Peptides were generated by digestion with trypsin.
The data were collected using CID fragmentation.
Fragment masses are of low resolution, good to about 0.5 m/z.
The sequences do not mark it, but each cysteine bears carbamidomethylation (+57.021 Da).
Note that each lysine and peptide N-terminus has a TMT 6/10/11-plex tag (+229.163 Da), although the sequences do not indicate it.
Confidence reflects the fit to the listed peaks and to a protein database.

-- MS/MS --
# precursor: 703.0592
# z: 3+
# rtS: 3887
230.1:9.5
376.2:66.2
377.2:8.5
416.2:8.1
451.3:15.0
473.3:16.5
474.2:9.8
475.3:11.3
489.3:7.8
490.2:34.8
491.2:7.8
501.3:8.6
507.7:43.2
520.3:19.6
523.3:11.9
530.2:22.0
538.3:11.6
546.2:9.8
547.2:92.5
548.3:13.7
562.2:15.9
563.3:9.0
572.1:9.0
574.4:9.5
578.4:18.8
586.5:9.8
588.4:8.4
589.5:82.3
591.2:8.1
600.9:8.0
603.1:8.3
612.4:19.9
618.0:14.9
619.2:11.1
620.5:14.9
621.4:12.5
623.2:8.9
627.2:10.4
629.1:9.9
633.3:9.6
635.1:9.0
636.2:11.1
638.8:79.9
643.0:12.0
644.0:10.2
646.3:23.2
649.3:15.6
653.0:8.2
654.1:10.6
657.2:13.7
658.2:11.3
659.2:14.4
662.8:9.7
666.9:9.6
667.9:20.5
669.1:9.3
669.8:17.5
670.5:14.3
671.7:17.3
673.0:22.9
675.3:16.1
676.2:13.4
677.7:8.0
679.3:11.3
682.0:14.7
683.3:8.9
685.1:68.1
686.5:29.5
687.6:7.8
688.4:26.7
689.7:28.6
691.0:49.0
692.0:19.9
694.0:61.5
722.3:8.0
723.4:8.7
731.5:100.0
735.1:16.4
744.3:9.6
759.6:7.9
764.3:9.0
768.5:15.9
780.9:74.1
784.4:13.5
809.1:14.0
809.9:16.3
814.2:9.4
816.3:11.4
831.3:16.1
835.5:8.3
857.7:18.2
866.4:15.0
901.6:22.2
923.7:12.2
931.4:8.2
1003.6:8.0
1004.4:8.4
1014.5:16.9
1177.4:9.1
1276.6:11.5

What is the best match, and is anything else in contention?
1. SDPICVLYVQGVGNK 99%

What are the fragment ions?
376.2 [y1], 490.2 [y2], 646.3 [y4], 831.3 [y6], 1014.5 [b7], 507.7 [b7++], 589.5 [b8++], 1276.6 [b9], 638.8 [b9++], 731.5 [b11++], 780.9 [b12++], 866.4 [b14++], 473.3 [y2-NH3], 694.0 [b10-H2O++], 722.3 [b11-H2O++], 547.2 [y3 or y8++], 377.2 [y1 isotope], 491.2 [y2 isotope]

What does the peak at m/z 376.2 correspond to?
For m/z 376.2, the assignment is y1: the last residue (K), charge 1+.

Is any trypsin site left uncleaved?
No missed sites.